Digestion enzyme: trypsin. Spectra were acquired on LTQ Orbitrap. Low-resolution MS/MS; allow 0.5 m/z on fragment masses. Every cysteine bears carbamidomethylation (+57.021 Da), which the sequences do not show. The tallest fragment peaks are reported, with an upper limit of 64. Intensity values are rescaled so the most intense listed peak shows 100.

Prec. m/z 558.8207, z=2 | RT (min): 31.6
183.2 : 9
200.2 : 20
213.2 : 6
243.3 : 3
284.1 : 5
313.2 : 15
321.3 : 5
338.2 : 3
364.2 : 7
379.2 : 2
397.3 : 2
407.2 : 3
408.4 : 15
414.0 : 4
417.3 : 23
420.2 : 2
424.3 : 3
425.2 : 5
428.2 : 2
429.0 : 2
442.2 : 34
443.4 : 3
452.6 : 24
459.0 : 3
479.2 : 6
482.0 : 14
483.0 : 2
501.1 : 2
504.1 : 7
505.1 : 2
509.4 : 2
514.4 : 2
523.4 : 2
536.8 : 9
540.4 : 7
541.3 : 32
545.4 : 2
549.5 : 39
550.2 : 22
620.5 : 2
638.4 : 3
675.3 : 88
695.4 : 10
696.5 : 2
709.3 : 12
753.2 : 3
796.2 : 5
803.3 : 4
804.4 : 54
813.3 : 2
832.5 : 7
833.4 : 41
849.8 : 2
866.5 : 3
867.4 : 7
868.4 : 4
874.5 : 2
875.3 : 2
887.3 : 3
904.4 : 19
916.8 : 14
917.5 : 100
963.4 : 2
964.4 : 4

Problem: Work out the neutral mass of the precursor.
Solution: Multiplying (m/z − 1.00728) by 2 gives a neutral mass of 1115.627 Da.

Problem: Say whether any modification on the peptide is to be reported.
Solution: Yes, the peptide is modified: a heavy SILAC label on K11.

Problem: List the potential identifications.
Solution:
* AQLEPVASPAK(+6)	99%

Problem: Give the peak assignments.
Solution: 183.2 (b2-NH3), 200.2 (b2), 313.2 (b3), 321.3 (y3), 338.2 (y7++), 408.4 (y4), 424.3 (b4-H2O), 425.2 (b4-NH3), 442.2 (b4), 479.2 (y5), 523.4 (y10++), 549.5 (precursor-H2O++), 638.4 (b6), 675.3 (y7), 709.3 (b7), 804.4 (y8), 917.5 (y9), 964.4 (b10)